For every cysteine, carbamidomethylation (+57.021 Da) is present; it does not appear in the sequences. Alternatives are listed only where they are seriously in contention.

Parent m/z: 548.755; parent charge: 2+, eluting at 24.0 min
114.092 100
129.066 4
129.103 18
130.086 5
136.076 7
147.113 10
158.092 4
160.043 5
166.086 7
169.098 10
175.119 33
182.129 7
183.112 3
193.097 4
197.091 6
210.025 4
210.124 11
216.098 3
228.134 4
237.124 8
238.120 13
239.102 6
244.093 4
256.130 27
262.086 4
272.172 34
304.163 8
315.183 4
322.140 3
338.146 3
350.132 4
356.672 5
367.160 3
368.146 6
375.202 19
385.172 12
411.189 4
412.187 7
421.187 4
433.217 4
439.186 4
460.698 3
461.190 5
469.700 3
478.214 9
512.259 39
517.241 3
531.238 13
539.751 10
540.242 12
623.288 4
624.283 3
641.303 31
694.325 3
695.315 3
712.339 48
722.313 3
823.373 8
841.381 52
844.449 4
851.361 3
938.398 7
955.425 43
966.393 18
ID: (+42.01)-VNEAEHAER
Confidence: tentative, 60%
Other contenders: n/a
Annotated peaks: a1 at 114.09; y1-NH3 at 158.09; y1 at 175.12; internal NE-CO at 216.10; a2 at 228.13; b2-H2O at 238.12; b2-NH3 at 239.10; internal NE at 244.09; b2 at 256.13; y2 at 304.16; internal AEH at 338.15; y6^2+ at 356.67; b3-H2O at 367.16; b3-NH3 at 368.15; y3 at 375.20; b3 at 385.17; y7-H2O^2+ at 412.19; b4-NH3 at 439.19; y8-NH3^2+ at 469.70; y8^2+ at 478.21; y4 at 512.26; precursor-H2O^2+ at 539.75; precursor-NH3^2+ at 540.24; y5-H2O at 623.29; y5-NH3 at 624.28; y5 at 641.30; y6-H2O at 694.33; y6-NH3 at 695.32; y6 at 712.34; b6 at 722.31; y7-H2O at 823.37; y7 at 841.38; y8-NH3 at 938.40; y8 at 955.43

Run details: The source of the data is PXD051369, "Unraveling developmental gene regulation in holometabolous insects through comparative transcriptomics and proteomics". Material from Bombyx mori was analysed. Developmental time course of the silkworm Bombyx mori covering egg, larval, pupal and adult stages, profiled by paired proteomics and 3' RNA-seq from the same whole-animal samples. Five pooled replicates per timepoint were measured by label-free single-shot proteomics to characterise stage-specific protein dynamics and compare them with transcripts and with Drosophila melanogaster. Sample conditions: material: whole animal; time: pupa, day 3 post-pupation; stage: pupa. The enzyme used for digestion was trypsin. The mass spectrometer used was Orbitrap Exploris 480, with HCD as the fragmentation method.